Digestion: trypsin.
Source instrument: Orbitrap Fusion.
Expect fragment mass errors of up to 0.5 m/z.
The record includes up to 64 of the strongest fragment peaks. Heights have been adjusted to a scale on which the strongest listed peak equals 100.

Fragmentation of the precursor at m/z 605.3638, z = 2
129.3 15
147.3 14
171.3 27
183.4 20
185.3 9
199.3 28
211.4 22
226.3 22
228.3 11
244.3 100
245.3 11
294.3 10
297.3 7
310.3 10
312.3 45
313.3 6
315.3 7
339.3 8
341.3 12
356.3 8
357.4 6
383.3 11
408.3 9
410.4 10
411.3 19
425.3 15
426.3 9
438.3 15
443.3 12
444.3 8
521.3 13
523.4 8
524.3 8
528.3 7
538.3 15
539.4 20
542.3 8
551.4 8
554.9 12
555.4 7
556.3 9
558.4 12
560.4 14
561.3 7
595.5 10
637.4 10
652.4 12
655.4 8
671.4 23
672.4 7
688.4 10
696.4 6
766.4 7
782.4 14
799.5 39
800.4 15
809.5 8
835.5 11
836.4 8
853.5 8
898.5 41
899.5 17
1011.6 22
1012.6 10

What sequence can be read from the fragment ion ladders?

The precursor ion at m/z 605.3638 carries charge 2+, so its neutral mass is 1208.713 Da.

y ladder as read from the C-terminus, with water plus a proton (19.018) as the base:
y1 147.3: +128.3 = K/Q
y2 244.3: +97.0 = P
y 558.4: +314.1 = a gap that fits K/Q + W (order open)
y 671.4: +113.0 = L/I
y 799.5: +128.1 = K/Q
y 898.5: +99.0 = V
y 1011.6: +113.1 = L/I
Delta mass, final y ion to intact peptide (MH+): 198.1 = a gap that fits P + T, or V + V (order open)

b series, N-terminal end first, starting from the mass of a proton (1.007):
b2 199.3: +198.3 = a gap that fits P + T, or V + V (order open)
b3 312.3: +113.0 = L/I
b4 411.3: +99.0 = V
b5 539.4: +128.1 = K/Q
b6 652.4: +113.0 = L/I
b7 766.4: +114.0 = N
b8 853.5: +87.1 = S
End of the b ladder to MH+ - H2O: 338.2 = residues left unassigned

The complement of y 244.3 lies 112.9 from b 853.5: L/I

The steps fix (198.3 Da)LV(K/Q)LNSLP(K/Q), where a mass stands for residues that they leave open. Mass does not tell L from I, so L stands for either.

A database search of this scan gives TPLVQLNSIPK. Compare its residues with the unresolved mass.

Gap 198.3 -> TP (198.100)
Total: 1208.713 Da calculated, 1208.713 Da from the precursor.

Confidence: firm, 99%
Peaks accounted for:
| m/z | ion |
|---|---|
| 244.3 | y2 |
| 312.3 | b3 |
| 898.5 | y8 |
| 799.5 | y7 |
| 199.3 | b2 |
| 171.3 | a2 |
| 671.4 | y6 |
| 1011.6 | y9 |
| 539.4 | b5 |
| 411.3 | b4 |
| 899.5 | y8+i |
| 800.4 | y7+i |
| 147.3 | y1 |
| 521.3 | b5-H2O |
| 554.9 | y10(2+) |
| 558.4 | y5 |
| 652.4 | b6 |
| 835.5 | b8-H2O |
| 383.3 | a4 |
| 1012.6 | y9+i |
| 294.3 | b3-H2O |
| 339.3 | y3-H2O |
| 853.5 | b8 |
| 766.4 | b7 |
| 672.4 | y6+i |